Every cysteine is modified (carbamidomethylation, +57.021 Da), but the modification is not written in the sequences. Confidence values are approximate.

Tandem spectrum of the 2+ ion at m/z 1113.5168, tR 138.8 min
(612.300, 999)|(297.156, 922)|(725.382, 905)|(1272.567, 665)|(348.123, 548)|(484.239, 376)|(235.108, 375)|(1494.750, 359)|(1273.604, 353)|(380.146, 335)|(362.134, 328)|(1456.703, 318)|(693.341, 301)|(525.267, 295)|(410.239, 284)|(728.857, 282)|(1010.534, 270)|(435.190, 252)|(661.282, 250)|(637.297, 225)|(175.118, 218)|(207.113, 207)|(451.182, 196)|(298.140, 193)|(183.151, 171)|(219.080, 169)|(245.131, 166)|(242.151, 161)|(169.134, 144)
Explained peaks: 297.156: int PAQ, 298.140: b3-H2O, 348.123: int TDM, 362.134: int YTD-H2O, 380.146: int YTD, 410.239: int PAQL, 435.190: y4, 451.182: int AYTD, 484.239: b5, 525.267: int PAQLD, 612.300: b6, 725.382: b7, 1272.567: b12, 1456.703: b14
ID: LSDPAQLDGLM[Oxidation]DLAAYTDMIG, probable, 90%
Modifications: oxidation on M11
Chemical formula: C95H152N22O35S2
Theoretical neutral mass: 2225.0232 Da
Error: -1.9 ppm
Backbone bonds with an ion: 6 of 20
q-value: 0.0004
Measured neutral mass: 2225.019 Da
Residues the ladder does not order: L1-A5, D8-D12, L13-A14, A15-T17, D18-G21

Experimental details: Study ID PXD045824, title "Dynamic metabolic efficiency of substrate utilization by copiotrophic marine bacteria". Organisms in this study: Alteromonas macleodii and Ruegeria pomeroyi DSS-3. Experimental condition: strain: DSS-3; material: cells; medium: acetate. Digestion protease: trypsin. Acquisition was done on Orbitrap Fusion.